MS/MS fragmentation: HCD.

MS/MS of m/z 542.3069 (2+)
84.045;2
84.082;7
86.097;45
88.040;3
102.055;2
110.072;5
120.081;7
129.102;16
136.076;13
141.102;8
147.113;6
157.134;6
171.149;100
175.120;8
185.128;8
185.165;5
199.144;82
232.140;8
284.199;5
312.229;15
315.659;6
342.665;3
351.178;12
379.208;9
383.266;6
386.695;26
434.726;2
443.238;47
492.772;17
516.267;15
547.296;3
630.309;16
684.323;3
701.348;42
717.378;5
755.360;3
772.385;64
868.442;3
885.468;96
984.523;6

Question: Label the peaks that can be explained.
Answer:
175.120	y1 +R
232.140	y2 +G
379.208	y3 +F
516.267	y4 +H
630.309	y5 +N
315.659	y5++
701.348	y6 +A
351.178	y6++
772.385	y7 +A
386.695	y7++
885.468	y8 +L
443.238	y8++
492.772	y9++ +V
199.144	b2 +VV
312.229	b3 +L
383.266	b4 +A
684.323	y6-NH3
342.665	y6-NH3++
755.360	y7-NH3
868.442	y8-NH3
434.726	y8-NH3++
171.149	a2
157.134	LA-CO internal
185.128	LA internal
284.199	VLA internal
86.097	immonium L/I
110.072	immonium H
120.081	immonium F

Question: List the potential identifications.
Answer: VVLAANHFGR (0.99)